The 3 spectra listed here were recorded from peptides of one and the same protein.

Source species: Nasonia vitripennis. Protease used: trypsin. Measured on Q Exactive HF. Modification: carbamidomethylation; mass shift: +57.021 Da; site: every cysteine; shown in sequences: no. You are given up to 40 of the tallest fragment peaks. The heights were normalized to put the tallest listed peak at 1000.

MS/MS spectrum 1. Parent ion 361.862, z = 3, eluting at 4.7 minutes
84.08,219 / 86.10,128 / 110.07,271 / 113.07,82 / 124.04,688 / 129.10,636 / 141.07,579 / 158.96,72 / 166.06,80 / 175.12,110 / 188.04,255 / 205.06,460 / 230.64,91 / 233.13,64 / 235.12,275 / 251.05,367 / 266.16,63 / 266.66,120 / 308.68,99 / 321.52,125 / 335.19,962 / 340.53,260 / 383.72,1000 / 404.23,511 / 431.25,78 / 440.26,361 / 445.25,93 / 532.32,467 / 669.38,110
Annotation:
  175.12 y1 +R
  404.23 y3 +TQ
  532.32 y4 +K
  266.66 y4(2+)
  669.38 y5 +H
  335.19 y5(2+)
  383.72 y6(2+) +P
  440.26 y7(2+) +I
  205.06 b2 +GM(ox)
  431.25 y7-H2O(2+)
  141.07 b2-CH4SO
  340.53 precursor-CH4SO(3+)
  235.12 internal-PH
  266.16 internal-HK
  84.08 imm(K-NH3)
  86.10 imm(L/I)
  110.07 imm(H)
Candidates, best first:
1. GM(ox)IPHKTQR | 99%

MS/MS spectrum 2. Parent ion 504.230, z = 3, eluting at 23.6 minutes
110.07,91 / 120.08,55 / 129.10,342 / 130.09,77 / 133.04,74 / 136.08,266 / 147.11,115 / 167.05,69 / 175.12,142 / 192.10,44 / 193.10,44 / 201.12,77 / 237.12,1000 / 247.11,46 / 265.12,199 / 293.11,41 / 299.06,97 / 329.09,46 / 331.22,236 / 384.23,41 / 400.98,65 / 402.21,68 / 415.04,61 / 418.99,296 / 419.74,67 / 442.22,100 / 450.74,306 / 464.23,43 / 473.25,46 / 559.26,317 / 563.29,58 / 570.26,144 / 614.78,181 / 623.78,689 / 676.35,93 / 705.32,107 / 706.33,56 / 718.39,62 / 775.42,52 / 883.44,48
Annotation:
  175.12 y1 +R
  331.22 y2 +R
  402.21 y6(2+)
  450.74 y7(2+) +P
  559.26 y9(2+) +GC
  623.78 y10(2+) +E
  705.32 y11(2+) +Y
  265.12 b2 +TY
  883.44 y7-NH3
  442.22 y7-NH3(2+)
  614.78 y10-H2O(2+)
  247.11 b2-H2O
  237.12 a2
  293.11 internal-YE
  570.26 internal-PPPYD
  133.04 imm(C(cam))
  136.08 imm(Y)
Candidates, best first:
1. TYEGCPPPYDRR | 99%

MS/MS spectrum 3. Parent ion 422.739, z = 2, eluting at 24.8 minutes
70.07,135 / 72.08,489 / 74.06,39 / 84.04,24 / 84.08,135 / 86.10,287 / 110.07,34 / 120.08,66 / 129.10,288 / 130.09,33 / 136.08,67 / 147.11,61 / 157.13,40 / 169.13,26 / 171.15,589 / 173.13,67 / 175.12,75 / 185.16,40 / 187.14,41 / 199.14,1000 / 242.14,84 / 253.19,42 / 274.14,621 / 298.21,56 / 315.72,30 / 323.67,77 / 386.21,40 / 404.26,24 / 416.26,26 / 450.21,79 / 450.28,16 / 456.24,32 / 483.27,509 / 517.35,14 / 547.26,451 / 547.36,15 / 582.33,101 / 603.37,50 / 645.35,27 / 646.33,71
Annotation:
  175.12 y1 +R
  450.21 y4 +GAM(ox)
  547.26 y5 +P
  274.14 y5(2+)
  646.33 y6 +V
  323.67 y6(2+)
  199.14 b2 +VV
  298.21 b3 +V
  386.21 y4-CH4SO
  483.27 y5-CH4SO
  242.14 y5-CH4SO(2+)
  582.33 y6-CH4SO
  171.15 a2
  70.07 imm(P)
  72.08 imm(V)
Candidates, best first:
1. VVVPGAM(ox)R | 98%

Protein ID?
Large ribosomal subunit protein uL13 (100118263, A0A7M7LRT6).

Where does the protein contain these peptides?
GMIPHKTQR (88-96), TYEGCPPPYDRR (106-117), VVVPGAMR (120-127).

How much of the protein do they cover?
14% (29 of 204 residues).